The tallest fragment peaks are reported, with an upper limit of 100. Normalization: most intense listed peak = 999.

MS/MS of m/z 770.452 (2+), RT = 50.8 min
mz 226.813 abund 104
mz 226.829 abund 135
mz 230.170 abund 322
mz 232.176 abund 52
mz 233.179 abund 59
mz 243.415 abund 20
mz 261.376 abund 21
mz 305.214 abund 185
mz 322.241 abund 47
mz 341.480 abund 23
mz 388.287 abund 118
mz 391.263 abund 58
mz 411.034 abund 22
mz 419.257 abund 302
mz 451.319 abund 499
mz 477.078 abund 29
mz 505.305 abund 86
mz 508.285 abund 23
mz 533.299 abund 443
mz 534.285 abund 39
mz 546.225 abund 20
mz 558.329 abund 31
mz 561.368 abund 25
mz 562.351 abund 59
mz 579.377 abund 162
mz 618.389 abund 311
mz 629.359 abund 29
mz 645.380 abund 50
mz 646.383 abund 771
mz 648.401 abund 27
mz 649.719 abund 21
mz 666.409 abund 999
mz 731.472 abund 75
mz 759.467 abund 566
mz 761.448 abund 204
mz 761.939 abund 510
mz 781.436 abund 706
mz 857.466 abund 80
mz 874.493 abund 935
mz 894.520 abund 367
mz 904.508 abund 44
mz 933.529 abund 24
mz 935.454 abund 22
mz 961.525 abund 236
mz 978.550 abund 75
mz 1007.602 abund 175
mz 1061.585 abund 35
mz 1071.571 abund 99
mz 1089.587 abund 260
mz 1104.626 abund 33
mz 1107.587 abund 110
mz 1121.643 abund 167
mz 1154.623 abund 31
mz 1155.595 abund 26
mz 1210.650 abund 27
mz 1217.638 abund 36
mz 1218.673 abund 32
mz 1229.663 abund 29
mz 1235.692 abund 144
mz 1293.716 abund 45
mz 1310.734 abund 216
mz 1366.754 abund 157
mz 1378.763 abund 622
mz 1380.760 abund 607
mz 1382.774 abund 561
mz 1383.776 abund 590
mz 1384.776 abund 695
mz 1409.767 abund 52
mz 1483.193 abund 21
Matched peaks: 451.319 (y1 +K[TMTpro]), 579.377 (y2 +Q), 666.409 (y3 +S), 781.436 (y4 +D), 894.520 (y5 +I), 1007.602 (y6 +L), 1121.643 (y7 +N), 419.257 (b1 +[TMTpro]-N), 533.299 (b2 +N), 646.383 (b3 +L), 759.467 (b4 +I), 874.493 (b5 +D), 961.525 (b6 +S), 1089.587 (b7 +Q), 561.368 (y2-18), 562.351 (y2-17), 648.401 (y3-18), 1104.626 (y7-17), 629.359 (b3-17), 857.466 (b5-17), 1071.571 (b7-18), 391.263 (a1), 505.305 (a2), 618.389 (a3), 731.472 (a4), 933.529 (a6), 1061.585 (a7), 761.448 (prec-18^2), 761.939 (prec-17^2), 305.214 (tag ion)
Peptide candidates:
1. [TMTpro]-NNLIDSQK[TMTpro] - 99%
Calculated mass: 1538.8914 Da | Share of listed intensity explained: 61% | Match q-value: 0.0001 | Protein match: Ribose 5-phosphate isomerase B (rpiB, Q6MLK0) | Residues: 61-68 | Protein's organism: Bdellovibrio bacteriovorus | Neutral mass: 1538.889 Da

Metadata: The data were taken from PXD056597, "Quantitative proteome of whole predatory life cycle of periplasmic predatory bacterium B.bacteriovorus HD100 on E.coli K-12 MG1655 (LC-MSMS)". Species sampled: Bdellovibrio bacteriovorus HD100. Conditions of this sample: strain: HD100 and K-12 MG1655; material: cell pellet; genotype: wild type; medium: Ca/HEPES buffer. The sample was digested using trypsin. Analysis was carried out on Orbitrap Fusion Lumos.